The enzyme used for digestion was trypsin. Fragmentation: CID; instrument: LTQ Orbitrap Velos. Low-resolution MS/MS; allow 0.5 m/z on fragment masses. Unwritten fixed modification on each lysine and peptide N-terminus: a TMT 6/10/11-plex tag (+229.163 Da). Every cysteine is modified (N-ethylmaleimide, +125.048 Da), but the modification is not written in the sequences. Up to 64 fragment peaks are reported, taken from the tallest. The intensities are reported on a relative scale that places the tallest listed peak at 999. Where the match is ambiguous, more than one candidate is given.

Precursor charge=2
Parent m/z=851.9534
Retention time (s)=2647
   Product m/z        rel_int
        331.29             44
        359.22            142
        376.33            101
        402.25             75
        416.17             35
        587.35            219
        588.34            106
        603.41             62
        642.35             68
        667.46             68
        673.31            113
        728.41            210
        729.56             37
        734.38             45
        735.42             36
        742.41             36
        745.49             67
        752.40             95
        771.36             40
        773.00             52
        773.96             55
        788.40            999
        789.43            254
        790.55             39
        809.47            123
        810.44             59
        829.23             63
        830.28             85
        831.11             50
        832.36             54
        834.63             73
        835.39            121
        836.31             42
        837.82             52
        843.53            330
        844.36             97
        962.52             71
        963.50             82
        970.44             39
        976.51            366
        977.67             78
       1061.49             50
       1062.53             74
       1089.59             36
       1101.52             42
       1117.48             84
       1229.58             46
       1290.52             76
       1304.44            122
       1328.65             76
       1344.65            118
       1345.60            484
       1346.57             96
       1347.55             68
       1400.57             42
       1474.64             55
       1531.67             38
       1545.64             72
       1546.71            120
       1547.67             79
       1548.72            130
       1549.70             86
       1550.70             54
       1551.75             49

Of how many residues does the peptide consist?
Its length is 11 residues.

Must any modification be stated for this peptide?
None to report.

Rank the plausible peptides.
EPGEVCFPGGK
P(correct): 0.99
Runners-up: none

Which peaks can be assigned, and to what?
{"a1": 331.29, "b1": 359.22, "y1": 376.33, "y4": 587.35, "y4 isotope": 588.34, "b4": 642.35, "y10^2+": 673.31, "y5": 734.38, "y6": 962.52, "y7": 1061.49, "y9-18": 1229.58, "y10": 1344.65}

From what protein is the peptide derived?
Peroxisomal coenzyme A diphosphatase NUDT7 (Nudt7, Q99P30), residues 67 to 77.

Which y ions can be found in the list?
y1, y4, y5, y6, y7 and y10.